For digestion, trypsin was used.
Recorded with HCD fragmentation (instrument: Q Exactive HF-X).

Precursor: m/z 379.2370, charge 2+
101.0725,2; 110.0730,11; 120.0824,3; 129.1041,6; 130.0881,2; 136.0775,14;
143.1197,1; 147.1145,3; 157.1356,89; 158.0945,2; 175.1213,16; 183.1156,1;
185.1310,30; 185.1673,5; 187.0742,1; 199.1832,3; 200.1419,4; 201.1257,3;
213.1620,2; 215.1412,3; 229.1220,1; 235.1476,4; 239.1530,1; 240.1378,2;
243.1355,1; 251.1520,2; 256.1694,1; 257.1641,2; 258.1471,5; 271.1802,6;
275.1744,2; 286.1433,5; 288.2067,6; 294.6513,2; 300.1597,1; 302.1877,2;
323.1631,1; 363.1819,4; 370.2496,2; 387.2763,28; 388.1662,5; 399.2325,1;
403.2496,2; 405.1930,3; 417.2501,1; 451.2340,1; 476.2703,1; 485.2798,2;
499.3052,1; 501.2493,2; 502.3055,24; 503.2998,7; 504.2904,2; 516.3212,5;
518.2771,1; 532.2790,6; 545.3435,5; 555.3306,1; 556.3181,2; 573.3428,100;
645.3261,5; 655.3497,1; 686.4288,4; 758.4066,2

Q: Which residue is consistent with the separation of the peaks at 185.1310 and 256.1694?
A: The match is alanine (A): gap 71.0384, residue mass 71.0371.

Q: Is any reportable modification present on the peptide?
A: No, there is none to report.

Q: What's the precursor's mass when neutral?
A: The expression (m/z − 1.00728) × 2 evaluates to 756.459 Da.

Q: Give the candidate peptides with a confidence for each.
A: {"ALADVLR": "99%"}

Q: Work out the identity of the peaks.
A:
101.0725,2 ?; 110.0730,11 ?; 120.0824,3 ?; 129.1041,6 ?; 130.0881,2 ?; 136.0775,14 ?;
143.1197,1 ?; 147.1145,3 ?; 157.1356,89 a2; 158.0945,2 y1-NH3; 175.1213,16 y1; 183.1156,1 ?;
185.1310,30 b2; 185.1673,5 int(VL-CO); 187.0742,1 int(AD); 199.1832,3 ?; 200.1419,4 ?; 201.1257,3 ?;
213.1620,2 int(VL); 215.1412,3 ?; 229.1220,1 ?; 235.1476,4 ?; 239.1530,1 ?; 240.1378,2 ?;
243.1355,1 ?; 251.1520,2 ?; 256.1694,1 b3; 257.1641,2 ?; 258.1471,5 ?; 271.1802,6 y2-NH3;
275.1744,2 ?; 286.1433,5 int(ADV); 288.2067,6 y2; 294.6513,2 ?; 300.1597,1 int(LAD); 302.1877,2 ?;
323.1631,1 ?; 363.1819,4 ?; 370.2496,2 y3-NH3; 387.2763,28 y3; 388.1662,5 ?; 399.2325,1 int(LADV);
403.2496,2 ?; 405.1930,3 ?; 417.2501,1 ?; 451.2340,1 ?; 476.2703,1 ?; 485.2798,2 y4-NH3;
499.3052,1 ?; 501.2493,2 ?; 502.3055,24 y4; 503.2998,7 ?; 504.2904,2 ?; 516.3212,5 ?;
518.2771,1 ?; 532.2790,6 ?; 545.3435,5 ?; 555.3306,1 y5-H2O; 556.3181,2 y5-NH3; 573.3428,100 y5;
645.3261,5 ?; 655.3497,1 ?; 686.4288,4 y6; 758.4066,2 ?

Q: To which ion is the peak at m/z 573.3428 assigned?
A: m/z 573.3428 = y5; the last 5 residues (ADVLR), charge 1+.

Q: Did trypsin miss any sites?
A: The peptide contains none.

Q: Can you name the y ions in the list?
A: y1, y2, y3, y4, y5 and y6.